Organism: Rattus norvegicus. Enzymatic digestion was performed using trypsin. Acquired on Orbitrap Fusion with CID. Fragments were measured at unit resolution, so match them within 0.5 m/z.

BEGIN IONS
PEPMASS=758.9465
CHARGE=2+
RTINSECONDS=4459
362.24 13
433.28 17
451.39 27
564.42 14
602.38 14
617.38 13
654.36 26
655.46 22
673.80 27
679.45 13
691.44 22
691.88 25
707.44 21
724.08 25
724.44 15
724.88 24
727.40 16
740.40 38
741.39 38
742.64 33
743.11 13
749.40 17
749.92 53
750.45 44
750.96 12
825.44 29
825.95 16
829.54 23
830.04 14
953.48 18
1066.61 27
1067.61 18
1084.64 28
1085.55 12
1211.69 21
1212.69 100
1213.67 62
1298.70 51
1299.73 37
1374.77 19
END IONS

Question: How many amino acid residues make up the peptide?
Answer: Residue count: 9.

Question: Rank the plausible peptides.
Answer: [+304.2054]-GASGTFQLK[+304.2054]
Confidence: fairly confident

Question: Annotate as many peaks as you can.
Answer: 451.39 -> y1+, 564.42 -> y2+, 1084.64 -> y7+, 362.24 -> b1+, 433.28 -> b2+, 825.44 -> b6+, 953.48 -> b7+, 1066.61 -> b8+, 749.92 -> precursor-H2O++, 1085.55 -> y7+ 13C

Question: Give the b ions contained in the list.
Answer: b1, b2, b6, b7 and b8.

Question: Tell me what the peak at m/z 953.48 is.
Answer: The m/z 953.48 peak is b7+, meaning the first 7 residues (GASGTFQ), charge 1+.

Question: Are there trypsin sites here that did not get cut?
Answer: Count: 0.

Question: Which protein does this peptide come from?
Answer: Heterochromatin protein 1-binding protein 3 (Hp1bp3, Q6P747), residues 319 to 327.